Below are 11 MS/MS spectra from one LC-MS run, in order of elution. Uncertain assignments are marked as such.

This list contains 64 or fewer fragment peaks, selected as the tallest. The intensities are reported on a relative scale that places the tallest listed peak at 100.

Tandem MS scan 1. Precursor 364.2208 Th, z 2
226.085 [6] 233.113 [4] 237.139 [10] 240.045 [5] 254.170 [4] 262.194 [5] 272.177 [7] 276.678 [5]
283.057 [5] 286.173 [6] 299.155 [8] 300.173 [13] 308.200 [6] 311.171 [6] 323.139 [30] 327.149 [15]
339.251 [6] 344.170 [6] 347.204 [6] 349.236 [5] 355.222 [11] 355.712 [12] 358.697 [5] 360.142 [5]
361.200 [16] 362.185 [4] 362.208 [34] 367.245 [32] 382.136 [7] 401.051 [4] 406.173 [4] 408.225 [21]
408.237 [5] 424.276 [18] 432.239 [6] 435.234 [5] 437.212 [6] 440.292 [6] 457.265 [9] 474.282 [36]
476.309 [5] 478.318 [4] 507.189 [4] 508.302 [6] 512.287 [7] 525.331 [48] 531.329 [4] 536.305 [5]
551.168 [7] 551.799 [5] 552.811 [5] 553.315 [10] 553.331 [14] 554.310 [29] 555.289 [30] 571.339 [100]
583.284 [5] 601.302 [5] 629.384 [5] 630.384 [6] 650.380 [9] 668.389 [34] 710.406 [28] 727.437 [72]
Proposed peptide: unidentified

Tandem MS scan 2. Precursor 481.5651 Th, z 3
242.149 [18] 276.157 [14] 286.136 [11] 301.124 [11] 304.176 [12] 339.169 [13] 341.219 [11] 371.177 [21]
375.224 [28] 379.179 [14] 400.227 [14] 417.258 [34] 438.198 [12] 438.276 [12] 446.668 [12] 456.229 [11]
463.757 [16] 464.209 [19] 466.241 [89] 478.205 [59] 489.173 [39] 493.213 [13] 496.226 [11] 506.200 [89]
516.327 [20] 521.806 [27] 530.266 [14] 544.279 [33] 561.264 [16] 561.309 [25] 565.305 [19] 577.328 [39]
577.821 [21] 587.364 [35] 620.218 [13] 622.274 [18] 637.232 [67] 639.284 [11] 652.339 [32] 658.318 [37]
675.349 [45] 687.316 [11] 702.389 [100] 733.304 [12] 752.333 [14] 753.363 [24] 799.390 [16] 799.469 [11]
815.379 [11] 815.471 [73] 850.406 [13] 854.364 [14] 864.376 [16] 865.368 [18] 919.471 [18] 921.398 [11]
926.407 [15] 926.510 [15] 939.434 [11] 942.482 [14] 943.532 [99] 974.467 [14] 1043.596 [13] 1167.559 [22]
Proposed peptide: no peptide assigned

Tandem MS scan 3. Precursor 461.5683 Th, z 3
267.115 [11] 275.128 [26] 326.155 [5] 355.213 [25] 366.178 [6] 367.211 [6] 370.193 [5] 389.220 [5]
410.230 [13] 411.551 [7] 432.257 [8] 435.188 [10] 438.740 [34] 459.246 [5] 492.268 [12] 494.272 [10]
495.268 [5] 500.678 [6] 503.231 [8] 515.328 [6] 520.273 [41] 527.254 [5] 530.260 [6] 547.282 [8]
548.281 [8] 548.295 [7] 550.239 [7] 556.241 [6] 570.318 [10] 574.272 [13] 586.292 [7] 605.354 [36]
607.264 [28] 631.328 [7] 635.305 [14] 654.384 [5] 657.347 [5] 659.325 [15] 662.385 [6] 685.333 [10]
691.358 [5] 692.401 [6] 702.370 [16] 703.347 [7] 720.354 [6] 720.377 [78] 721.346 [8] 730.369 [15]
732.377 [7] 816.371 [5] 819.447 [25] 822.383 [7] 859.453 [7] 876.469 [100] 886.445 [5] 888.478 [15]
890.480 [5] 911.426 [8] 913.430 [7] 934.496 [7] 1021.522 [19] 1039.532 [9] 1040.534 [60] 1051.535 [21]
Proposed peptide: unassigned

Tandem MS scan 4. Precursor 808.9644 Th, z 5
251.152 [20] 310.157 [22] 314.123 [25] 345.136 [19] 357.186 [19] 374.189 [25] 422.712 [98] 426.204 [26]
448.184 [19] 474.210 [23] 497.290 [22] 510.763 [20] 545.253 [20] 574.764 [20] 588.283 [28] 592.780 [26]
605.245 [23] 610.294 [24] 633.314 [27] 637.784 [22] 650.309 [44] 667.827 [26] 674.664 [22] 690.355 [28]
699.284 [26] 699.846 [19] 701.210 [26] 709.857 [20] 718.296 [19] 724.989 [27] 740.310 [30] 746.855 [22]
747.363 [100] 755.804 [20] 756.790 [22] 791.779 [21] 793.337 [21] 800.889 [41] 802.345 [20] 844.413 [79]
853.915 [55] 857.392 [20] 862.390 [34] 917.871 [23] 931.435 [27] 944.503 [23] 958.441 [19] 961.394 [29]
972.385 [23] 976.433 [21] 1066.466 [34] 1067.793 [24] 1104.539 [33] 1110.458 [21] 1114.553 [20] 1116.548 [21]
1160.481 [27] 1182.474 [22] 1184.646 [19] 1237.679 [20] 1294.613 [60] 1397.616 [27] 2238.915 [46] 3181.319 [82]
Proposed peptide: EEMGHLM[Oxidation]QAEDTSHHTAPMSVPEPHAATASPPTDGTTR
Confidence in the match: 0.40
Other contenders: EEM[Oxidation]GHLMQAEDTSHHTAPMSVPEPHAATASPPTDGTTR, probability 0.15
Fragment assignments, assuming the first:
251.152 [20] [?] 310.157 [22] [?] 314.123 [25] [?] 345.136 [19] [?] 357.186 [19] [?] 374.189 [25] [y7++] 422.712 [98] [y8++] 426.204 [26] [?]
448.184 [19] [?] 474.210 [23] [?] 497.290 [22] [?] 510.763 [20] [?] 545.253 [20] [?] 574.764 [20] [?] 588.283 [28] [?] 592.780 [26] [?]
605.245 [23] [?] 610.294 [24] [?] 633.314 [27] [?] 637.784 [22] [?] 650.309 [44] [y6+] 667.827 [26] [?] 674.664 [22] [?] 690.355 [28] [?]
699.284 [26] [?] 699.846 [19] [?] 701.210 [26] [?] 709.857 [20] [?] 718.296 [19] [?] 724.989 [27] [?] 740.310 [30] [?] 746.855 [22] [?]
747.363 [100] [y7+] 755.804 [20] [?] 756.790 [22] [?] 791.779 [21] [?] 793.337 [21] [?] 800.889 [41] [?] 802.345 [20] [?] 844.413 [79] [y8+]
853.915 [55] [?] 857.392 [20] [?] 862.390 [34] [?] 917.871 [23] [?] 931.435 [27] [y9+] 944.503 [23] [?] 958.441 [19] [?] 961.394 [29] [b17++]
972.385 [23] [b8+] 976.433 [21] [?] 1066.466 [34] [b30+++] 1067.793 [24] [?] 1104.539 [33] [?] 1110.458 [21] [b20-NH3++] 1114.553 [20] [?] 1116.548 [21] [?]
1160.481 [27] [?] 1182.474 [22] [?] 1184.646 [19] [?] 1237.679 [20] [?] 1294.613 [60] [?] 1397.616 [27] [?] 2238.915 [46] [?] 3181.319 [82] [?]

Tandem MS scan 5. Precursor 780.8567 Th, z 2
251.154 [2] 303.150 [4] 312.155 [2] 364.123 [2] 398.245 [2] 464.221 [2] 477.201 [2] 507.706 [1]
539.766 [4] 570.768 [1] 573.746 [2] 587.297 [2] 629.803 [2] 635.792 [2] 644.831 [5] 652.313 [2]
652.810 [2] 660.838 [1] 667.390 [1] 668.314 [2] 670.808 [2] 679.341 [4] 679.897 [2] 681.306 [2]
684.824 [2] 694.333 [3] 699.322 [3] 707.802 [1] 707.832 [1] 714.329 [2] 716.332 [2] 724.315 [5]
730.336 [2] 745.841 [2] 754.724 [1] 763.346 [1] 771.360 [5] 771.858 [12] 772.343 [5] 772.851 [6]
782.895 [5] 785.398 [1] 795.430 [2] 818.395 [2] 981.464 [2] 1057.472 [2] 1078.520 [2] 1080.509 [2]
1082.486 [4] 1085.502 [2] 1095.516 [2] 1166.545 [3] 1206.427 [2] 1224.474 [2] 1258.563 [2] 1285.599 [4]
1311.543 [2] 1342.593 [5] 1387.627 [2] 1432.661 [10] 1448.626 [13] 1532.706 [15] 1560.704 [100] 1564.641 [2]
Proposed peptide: unassigned

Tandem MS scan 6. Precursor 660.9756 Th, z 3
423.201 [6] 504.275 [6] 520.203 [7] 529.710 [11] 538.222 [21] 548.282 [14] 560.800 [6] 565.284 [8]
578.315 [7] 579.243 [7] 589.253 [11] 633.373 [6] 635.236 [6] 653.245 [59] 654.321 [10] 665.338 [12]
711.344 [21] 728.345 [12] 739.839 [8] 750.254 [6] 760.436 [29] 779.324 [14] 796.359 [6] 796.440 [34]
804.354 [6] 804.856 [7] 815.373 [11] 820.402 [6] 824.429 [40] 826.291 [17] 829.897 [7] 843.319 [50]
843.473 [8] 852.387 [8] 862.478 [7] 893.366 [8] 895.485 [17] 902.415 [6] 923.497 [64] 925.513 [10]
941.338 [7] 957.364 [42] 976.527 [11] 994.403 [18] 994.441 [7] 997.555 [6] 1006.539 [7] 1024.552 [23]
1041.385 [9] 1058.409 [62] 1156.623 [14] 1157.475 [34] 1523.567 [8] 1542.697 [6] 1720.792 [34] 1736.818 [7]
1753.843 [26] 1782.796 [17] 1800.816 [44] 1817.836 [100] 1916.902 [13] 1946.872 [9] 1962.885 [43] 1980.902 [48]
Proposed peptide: no confident match

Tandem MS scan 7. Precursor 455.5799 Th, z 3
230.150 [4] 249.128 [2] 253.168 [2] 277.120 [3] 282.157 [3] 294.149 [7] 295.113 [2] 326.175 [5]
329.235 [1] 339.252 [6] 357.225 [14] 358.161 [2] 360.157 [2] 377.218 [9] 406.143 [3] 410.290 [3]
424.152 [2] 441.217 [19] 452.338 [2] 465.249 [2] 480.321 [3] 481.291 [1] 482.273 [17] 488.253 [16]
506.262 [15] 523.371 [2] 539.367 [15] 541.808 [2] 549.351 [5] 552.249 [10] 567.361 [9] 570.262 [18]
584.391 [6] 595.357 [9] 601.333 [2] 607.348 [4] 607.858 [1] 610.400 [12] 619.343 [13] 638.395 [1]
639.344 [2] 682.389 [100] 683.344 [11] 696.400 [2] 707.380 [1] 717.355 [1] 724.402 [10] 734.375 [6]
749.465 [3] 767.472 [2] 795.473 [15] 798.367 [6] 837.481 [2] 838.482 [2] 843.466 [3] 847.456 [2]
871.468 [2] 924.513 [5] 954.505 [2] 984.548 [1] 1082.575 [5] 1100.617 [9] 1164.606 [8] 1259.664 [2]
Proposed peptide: none found

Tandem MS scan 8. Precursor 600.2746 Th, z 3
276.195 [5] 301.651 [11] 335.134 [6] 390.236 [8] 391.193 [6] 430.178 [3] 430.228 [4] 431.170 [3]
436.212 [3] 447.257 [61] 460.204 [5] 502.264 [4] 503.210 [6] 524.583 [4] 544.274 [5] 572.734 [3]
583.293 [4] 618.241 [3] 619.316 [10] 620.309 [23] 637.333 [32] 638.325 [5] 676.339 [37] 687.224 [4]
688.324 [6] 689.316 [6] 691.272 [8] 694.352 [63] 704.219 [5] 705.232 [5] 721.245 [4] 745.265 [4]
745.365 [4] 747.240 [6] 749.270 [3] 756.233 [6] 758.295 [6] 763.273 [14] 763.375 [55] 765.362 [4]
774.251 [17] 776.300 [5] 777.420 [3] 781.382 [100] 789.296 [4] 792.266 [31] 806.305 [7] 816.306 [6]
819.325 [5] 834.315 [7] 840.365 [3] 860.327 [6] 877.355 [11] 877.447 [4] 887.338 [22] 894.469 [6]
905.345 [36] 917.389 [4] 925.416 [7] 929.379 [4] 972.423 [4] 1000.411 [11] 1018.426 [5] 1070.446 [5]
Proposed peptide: no reliable match

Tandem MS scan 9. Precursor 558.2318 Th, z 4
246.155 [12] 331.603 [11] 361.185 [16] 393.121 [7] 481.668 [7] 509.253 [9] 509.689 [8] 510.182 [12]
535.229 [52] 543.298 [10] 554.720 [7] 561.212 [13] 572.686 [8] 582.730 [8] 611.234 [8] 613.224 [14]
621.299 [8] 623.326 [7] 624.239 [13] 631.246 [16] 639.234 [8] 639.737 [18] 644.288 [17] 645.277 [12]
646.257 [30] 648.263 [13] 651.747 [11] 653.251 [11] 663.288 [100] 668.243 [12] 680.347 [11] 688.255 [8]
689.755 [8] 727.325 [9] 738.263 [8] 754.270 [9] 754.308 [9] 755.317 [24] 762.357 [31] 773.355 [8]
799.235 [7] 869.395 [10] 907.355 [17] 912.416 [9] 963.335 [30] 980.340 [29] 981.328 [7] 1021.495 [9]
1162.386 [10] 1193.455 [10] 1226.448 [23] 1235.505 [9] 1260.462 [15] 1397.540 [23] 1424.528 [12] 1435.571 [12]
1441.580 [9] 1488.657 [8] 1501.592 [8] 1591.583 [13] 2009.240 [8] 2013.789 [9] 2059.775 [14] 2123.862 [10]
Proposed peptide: no peptide assigned

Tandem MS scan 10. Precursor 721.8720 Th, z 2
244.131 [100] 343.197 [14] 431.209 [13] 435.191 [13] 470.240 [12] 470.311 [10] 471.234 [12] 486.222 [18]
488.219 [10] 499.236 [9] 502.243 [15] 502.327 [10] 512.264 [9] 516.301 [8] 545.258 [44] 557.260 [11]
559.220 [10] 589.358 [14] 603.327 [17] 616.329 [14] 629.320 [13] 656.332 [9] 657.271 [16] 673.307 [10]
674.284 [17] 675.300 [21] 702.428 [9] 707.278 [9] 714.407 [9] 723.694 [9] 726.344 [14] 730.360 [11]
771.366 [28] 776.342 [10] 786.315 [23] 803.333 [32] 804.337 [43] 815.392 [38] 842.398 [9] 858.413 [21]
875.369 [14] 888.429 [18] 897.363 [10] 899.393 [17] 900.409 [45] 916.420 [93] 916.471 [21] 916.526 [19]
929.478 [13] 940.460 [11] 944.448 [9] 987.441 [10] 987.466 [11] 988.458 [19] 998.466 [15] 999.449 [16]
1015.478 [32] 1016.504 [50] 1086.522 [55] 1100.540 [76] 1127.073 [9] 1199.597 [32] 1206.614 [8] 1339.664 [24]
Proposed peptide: unassigned

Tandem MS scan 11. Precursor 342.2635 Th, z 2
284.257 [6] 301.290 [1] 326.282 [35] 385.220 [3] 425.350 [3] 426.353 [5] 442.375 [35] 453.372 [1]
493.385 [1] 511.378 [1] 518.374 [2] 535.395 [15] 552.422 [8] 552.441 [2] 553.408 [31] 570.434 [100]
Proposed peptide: unidentified

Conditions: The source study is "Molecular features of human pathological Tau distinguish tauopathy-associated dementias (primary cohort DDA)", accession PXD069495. organism=Homo sapiens. Cleavage enzyme: trypsin. Spectrometer: timsTOF Pro.